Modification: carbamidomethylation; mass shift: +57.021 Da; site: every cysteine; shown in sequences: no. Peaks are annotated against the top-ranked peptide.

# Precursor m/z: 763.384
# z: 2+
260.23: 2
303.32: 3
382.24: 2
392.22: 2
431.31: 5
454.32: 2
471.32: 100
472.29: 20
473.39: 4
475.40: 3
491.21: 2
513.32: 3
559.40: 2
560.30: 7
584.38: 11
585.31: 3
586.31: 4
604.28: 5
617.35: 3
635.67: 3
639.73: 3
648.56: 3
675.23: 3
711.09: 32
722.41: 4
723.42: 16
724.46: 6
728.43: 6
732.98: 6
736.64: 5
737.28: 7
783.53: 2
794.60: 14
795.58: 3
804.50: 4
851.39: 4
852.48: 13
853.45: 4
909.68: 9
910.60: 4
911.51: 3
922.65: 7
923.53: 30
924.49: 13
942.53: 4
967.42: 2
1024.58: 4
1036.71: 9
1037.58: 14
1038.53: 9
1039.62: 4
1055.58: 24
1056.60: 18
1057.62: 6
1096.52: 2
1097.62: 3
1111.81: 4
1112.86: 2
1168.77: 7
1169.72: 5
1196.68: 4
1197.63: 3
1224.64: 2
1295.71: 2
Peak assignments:
  303.32 y2
  471.32 y4
  584.38 y5
  794.60 y7
  909.68 y8
  1024.58 y9
  1111.81 y10
  1168.77 y11
  617.35 b7
  942.53 b10
  1055.58 b11
  454.32 y4-NH3
  1037.58 b11-H2O
  472.29 y4 isotope
  585.31 y5 isotope
  795.58 y7 isotope
  910.60 y8 isotope
  1056.60 b11 isotope
  1112.86 y10 isotope
  1169.72 y11 isotope
Shortlist:
1. AASQGSDS[Formyl]PLLPAQR, probability 90%
Modified residues: formylation on S8
Formula: C63H104N20O24
Monoisotopic mass: 1524.7532 Da
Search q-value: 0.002
Source protein: SH3 and PX domain-containing protein 2A (SH3PXD2A, Q5TCZ1)
Organism: Homo sapiens
Observed mass: 1524.753 Da
Order not fixed by the main ion series: A1-Q4, P9-L10, P12-A13, Q14-R15

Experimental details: This sample is of Homo sapiens origin. The sample was digested using trypsin. The instrument in this experiment was LTQ Orbitrap Velos. Low-resolution MS/MS; allow 0.5 m/z on fragment masses.